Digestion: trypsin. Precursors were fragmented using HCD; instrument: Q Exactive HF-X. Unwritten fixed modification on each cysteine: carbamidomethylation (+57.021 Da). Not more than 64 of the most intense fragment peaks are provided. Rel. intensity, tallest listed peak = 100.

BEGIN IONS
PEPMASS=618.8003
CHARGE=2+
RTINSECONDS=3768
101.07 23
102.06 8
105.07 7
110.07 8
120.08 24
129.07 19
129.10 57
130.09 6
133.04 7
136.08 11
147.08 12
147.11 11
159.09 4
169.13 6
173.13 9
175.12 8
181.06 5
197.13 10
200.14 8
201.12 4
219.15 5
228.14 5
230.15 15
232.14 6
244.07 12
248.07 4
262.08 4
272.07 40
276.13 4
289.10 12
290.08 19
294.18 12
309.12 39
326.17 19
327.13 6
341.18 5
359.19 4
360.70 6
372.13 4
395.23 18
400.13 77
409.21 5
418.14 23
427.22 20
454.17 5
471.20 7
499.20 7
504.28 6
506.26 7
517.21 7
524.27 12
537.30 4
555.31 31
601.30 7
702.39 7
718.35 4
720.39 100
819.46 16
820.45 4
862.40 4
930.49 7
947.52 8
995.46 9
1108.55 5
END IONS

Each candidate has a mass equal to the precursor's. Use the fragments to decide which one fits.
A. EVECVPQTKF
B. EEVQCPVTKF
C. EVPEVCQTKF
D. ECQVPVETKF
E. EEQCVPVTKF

Option D: ECQVPVETKF.

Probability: 0.99
Fragment annotation:
immonium Q	101.07
a1	102.06
immonium F	120.08
immonium C(cam)	133.04
VP-CO internal	169.13
VP internal	197.13
QV-CO internal	200.14
QV internal	228.14
TK internal	230.15
a2	262.08
b2-H2O	272.07
CQ internal	289.10
b2	290.08
y2	294.18
PVE internal	326.17
y6++	360.70
y3	395.23
b3-H2O	400.13
b3	418.14
PVET internal	427.22
b4-H2O	499.20
y4-H2O	506.26
b4	517.21
y4	524.27
PVETK internal	555.31
y6-H2O	702.39
y6	720.39
y7	819.46
y8-NH3	930.49
y8	947.52